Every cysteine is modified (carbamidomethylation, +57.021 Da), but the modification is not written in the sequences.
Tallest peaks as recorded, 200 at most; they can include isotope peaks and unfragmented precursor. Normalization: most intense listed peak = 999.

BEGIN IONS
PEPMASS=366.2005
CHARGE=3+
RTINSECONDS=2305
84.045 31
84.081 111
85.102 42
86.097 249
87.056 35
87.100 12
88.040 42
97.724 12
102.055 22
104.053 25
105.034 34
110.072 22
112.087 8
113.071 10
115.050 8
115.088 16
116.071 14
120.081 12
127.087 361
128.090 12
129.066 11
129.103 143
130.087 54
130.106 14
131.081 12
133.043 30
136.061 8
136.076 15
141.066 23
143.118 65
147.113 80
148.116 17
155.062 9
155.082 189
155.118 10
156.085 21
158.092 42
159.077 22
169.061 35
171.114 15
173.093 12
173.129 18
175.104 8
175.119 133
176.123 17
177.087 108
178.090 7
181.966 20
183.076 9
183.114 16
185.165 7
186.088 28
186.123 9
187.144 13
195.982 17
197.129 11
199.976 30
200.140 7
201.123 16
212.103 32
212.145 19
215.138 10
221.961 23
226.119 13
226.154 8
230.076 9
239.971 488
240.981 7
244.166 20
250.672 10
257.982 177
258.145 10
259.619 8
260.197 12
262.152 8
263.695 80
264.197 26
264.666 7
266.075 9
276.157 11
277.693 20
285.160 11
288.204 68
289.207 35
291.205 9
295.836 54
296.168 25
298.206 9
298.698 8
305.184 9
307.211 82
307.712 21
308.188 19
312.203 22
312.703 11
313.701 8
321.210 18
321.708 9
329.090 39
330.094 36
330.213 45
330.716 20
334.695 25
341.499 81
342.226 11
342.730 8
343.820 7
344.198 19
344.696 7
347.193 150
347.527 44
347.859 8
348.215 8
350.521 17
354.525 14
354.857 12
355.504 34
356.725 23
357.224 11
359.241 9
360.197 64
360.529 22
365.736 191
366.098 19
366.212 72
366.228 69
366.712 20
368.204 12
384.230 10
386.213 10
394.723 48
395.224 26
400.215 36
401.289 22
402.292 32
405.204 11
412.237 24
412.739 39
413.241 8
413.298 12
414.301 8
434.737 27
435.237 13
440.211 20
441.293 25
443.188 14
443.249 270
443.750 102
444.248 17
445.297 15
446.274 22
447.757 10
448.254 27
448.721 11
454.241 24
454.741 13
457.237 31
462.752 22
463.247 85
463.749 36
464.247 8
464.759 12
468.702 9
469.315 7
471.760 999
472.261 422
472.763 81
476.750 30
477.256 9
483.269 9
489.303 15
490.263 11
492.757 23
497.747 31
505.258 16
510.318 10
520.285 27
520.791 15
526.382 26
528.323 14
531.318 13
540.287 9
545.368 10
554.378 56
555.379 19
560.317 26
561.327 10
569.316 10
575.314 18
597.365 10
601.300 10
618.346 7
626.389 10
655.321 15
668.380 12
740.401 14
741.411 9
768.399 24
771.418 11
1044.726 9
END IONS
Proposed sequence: GPGPGRESAIR - 99%
Modifications: none
Molecular formula: C45H77N17O15
Theoretical neutral mass: 1095.5785 Da
Precursor mass error: +1.1 ppm
Bond coverage: 9 of 10
Taxon: Staphylococcus aureus
Ion assignments:
* 84.045 = E-H2O immonium
* 86.097 = L/I immonium
* 87.100 = L/I immonium iso1
* 102.055 = E immonium
* 112.087 = R-NH3 immonium
* 127.087 = a2+
* 128.090 = a2+ iso1
* 131.081 = internal-SA-CO
* 141.066 = internal-SA-H2O
* 155.082 = b2+
* 156.085 = b2+ iso1
* 158.092 = y1-NH3+
* 159.077 = internal-SA
* 175.119 = y1+
* 176.123 = y1+ iso1
* 212.103 = b3+
* 288.204 = y2+
* 295.836 = y8+++
* 296.168 = y8+++ iso1
* 347.193 = y10+++
* 347.527 = y10+++ iso1
* 347.859 = y10+++ iso2
* 359.241 = y3+
* 360.197 = precursor-H2O+++
* 360.529 = precursor-H2O+++ iso1
* 368.204 = internal-GPGR
* 386.213 = y7-NH3++
* 394.723 = y7++
* 395.224 = y7++ iso1
* 434.737 = y8-NH3++
* 435.237 = y8-NH3++ iso1
* 443.249 = y8++
* 443.750 = y8++ iso1
* 444.248 = y8++ iso2
* 446.274 = y4+
* 462.752 = y9-H2O++
* 463.247 = y9-NH3++
* 463.749 = y9-NH3++ iso1
* 464.247 = y9-NH3++ iso2
* 471.760 = y9++
* 472.261 = y9++ iso1
* 472.763 = y9++ iso2
* 520.285 = y10++
* 520.791 = y10++ iso1
* 575.314 = y5+
* 771.418 = y7-NH3+

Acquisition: The biological source of the sample is Staphylococcus aureus. Recorded for this sample: material: cytoplasmic proteins; method: label-free nanoLC-MS/MS. Proteins were proteolysed with trypsin.